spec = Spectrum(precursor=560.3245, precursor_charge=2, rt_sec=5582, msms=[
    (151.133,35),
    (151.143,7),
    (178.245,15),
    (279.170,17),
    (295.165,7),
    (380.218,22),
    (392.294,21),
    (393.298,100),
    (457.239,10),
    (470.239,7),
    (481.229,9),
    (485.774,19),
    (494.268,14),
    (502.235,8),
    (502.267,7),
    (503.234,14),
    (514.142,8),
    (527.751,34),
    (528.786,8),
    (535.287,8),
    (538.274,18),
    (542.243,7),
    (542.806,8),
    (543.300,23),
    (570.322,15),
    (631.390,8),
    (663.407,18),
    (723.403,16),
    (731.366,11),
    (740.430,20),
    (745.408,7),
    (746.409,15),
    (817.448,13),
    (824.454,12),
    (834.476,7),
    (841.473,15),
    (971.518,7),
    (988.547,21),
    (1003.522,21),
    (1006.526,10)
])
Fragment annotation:
279.170  y2 +FL
380.218  y3 +T
663.407  y6 +LGL
834.476  y8 +GN
457.239  b5
570.322  b6 +L
740.430  b8 +GL
841.473  b9 +T
988.547  b10 +F
817.448  y8-NH3
723.403  b8-NH3
824.454  b9-NH3
971.518  b10-NH3
Putative peptide: TLAGNLGLTFL (95%)
Mods: none; Molecular formula: C52H86N12O15; Mass error: +0.8 ppm; Intensity explained: 30%; Bonds covered: 6 of 10; Neutral mass: 1118.634 Da; Order not fixed by the main ion series: T1-A3, G4-N5, G7-L8

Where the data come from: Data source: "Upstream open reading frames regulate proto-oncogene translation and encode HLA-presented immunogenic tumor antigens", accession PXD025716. Species sampled: Homo sapiens. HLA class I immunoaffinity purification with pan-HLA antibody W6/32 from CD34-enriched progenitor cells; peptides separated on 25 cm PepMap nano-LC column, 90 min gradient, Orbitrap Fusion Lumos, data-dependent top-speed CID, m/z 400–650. Experimental condition: material: CD34-enriched hematopoietic progenitor cells from mobilized blood; clinical group: benign (no hematological malignancy); extract: HLA class I peptides (W6/32 immunoaffinity); method: nano-LC-MS/MS, Orbitrap Fusion Lumos, CID, positive. The experiment did not involve protease digestion of the sample. Fragmentation was carried out by CID.